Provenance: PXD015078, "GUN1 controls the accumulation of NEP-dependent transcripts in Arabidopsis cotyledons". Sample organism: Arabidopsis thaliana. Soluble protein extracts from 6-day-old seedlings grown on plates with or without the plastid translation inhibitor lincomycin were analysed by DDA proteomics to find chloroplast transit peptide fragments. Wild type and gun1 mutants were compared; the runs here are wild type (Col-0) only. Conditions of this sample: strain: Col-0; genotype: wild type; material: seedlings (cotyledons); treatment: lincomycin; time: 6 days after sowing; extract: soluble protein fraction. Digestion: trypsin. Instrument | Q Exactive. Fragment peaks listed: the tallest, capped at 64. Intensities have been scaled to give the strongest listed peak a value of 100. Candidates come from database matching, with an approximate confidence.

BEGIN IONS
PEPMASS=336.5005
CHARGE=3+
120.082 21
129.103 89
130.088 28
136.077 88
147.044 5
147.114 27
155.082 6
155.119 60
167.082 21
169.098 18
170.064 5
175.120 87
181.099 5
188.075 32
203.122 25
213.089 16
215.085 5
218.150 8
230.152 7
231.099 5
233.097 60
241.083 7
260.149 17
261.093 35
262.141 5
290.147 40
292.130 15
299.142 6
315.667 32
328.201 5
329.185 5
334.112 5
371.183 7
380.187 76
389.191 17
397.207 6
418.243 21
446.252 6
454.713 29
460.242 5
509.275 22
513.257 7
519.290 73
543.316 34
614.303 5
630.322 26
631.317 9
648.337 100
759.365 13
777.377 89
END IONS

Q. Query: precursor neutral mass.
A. It is 1006.480 Da, since (m/z − 1.00728) × 3 gives that value.

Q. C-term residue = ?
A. It is arginine (R).

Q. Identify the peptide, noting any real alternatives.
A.
  VMEETKDR (almost certain, 99%)

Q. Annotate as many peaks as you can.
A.
175.120 → y1
203.122 → a2
213.089 → int ET-H2O
230.152 → int TK
231.099 → int ET
233.097 → int ME-CO
260.149 → y4++
261.093 → int ME
290.147 → y2
315.667 → y5-H2O++
380.187 → y6-H2O++
389.191 → y6++
418.243 → y3
454.713 → y7++
519.290 → y4
630.322 → y5-H2O
648.337 → y5
759.365 → y6-H2O
777.377 → y6

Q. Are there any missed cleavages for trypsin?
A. The chain stayed uncut after K6, which makes 1.

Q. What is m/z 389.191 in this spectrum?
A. The peak at m/z 389.191 comes from y6++, that is, the last 6 residues (EETKDR), charge 2+.

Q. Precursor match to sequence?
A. Calculated m/z: 336.4991; error: +4.3 ppm.